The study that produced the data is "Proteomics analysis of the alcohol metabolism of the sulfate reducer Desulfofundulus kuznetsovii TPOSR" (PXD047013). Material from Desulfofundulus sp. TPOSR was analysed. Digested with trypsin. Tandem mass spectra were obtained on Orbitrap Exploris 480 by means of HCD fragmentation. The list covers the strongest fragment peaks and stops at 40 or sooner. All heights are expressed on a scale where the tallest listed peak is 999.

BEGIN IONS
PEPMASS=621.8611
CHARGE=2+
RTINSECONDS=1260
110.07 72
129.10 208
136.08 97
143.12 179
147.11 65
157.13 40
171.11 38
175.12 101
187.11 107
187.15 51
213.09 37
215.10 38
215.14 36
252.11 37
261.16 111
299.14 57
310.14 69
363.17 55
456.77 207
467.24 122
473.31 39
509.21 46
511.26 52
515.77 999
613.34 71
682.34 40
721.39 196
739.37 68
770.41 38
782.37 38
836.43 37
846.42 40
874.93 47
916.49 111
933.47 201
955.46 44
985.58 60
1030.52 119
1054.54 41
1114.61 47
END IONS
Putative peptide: KEGDGVAILVGGK
Chance of being right: 0.85
Other contenders: anything else [0.15]
Molecular formula: C54H95N15O18 | Matched intensity: 18% | Bond coverage: 5 of 12 | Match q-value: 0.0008 | Measured neutral mass: 1241.708 Da | Termini: one end was not made by the enzyme | Stretches of unproven order: G3-I8, L9-V10
Identified fragments: y(1)-H2O+ = 129.10 | y(1)+ = 147.11 | y(2)-NH3+ = 187.11 | y(3)+ = 261.16 | y(5)+ = 473.31 | prec-NH3++ = 613.34 | b(8)+ = 770.41 | y(11)+ = 985.58 | y(12)+ = 1114.61